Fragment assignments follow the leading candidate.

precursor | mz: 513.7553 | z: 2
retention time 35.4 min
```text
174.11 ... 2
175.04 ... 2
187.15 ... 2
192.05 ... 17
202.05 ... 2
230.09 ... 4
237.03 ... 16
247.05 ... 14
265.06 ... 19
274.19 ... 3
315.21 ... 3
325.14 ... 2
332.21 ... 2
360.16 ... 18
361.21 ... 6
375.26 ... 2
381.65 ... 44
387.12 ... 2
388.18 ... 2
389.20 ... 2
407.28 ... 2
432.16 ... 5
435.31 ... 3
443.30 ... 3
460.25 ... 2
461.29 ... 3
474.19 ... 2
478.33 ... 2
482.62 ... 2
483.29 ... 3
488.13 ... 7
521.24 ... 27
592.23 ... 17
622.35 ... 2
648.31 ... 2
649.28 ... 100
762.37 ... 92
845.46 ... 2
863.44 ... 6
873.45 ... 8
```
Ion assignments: 649.28: y6; 762.37: y7; 381.65: y7²⁺; 521.24: y4; 265.06: b2; 360.16: b3-H2O; 592.23: y5; 237.03: a2; 247.05: b2-H2O; 488.13: b5-H2O; 863.44: y8; 432.16: y8²⁺; 274.19: y2; 435.31: b4; 478.33: a5; 325.14: y6²⁺; 648.31: b6-H2O; 845.46: y8-H2O
Hits:
1. YTLGAC[+57.0215]SVR 99%
Molecular formula: C43H71N13O14S
Monoisotopic mass: 1025.4964 Da
Share of listed intensity explained: 84%
Neutral mass: 1025.496 Da

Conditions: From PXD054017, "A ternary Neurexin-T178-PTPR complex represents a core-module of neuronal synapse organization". The study's record names Mus musculus and Rattus norvegicus. Conditions of this sample: material: brain membrane fraction; treatment: affinity purification with anti-GBRA1; method: Orbitrap Elite, CID top10. Digest: trypsin. Fragment m/z values are accurate only to about 0.5.